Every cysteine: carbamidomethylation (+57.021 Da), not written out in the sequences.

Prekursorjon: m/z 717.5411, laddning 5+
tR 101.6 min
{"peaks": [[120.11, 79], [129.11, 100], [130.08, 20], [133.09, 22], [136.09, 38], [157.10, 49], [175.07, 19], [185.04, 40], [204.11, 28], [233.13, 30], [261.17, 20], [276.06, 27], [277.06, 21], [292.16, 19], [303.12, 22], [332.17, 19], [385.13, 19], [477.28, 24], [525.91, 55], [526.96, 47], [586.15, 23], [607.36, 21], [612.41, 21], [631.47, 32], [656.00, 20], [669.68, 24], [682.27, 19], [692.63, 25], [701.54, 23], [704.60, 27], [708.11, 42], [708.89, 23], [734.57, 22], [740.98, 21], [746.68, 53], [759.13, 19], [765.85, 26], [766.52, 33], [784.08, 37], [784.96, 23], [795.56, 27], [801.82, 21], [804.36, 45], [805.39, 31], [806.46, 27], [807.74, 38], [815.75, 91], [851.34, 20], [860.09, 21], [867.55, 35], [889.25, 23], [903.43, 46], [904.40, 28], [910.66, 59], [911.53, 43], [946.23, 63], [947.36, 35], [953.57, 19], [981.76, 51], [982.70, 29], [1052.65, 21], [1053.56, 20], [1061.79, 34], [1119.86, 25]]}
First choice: AGYKPGDDVM[Oxidation]IALDCAATEFFKDGKYNISGEGK (99%)
Explained intensity: 47%; Cleavages seen: 19 of 32; Neutral mass: 3582.669 Da; Order not fixed by the main ion series: A1-G2, K4-D8, F20-D23, G24-K25, N27-I28, S29-E31, G32-K33
Labelled peaks: 120.11 = immonium F, 129.11 = b2+, 136.09 = immonium Y, 204.11 = y2+, 292.16 = b3+, 477.28 = y5+, 525.91 = b10++, 704.60 = y7+, 708.11 = y19+++, 746.68 = y20+++, 784.08 = y21+++, 795.56 = y14++, 804.36 = b8+, 807.74 = y22+++, 860.09 = y15++, 867.55 = y8+, 903.43 = b9+, 904.40 = b9+ isotope, 910.66 = y16++, 946.23 = y17++, 981.76 = y18++, 1052.65 = y10+, 1061.79 = y19++

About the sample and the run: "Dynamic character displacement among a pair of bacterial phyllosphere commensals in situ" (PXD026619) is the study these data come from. The study covers Rhizobium sp. Leaf68 and Sphingomonas sp. Leaf257. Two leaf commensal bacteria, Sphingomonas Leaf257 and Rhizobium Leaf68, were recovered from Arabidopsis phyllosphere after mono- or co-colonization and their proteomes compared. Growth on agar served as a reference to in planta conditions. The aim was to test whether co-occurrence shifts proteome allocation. The protein sample was treated with trypsin for digestion. Mass spectrometer: Orbitrap Fusion. Fragmentation method: HCD. Low-resolution MS/MS; allow 0.5 m/z on fragment masses.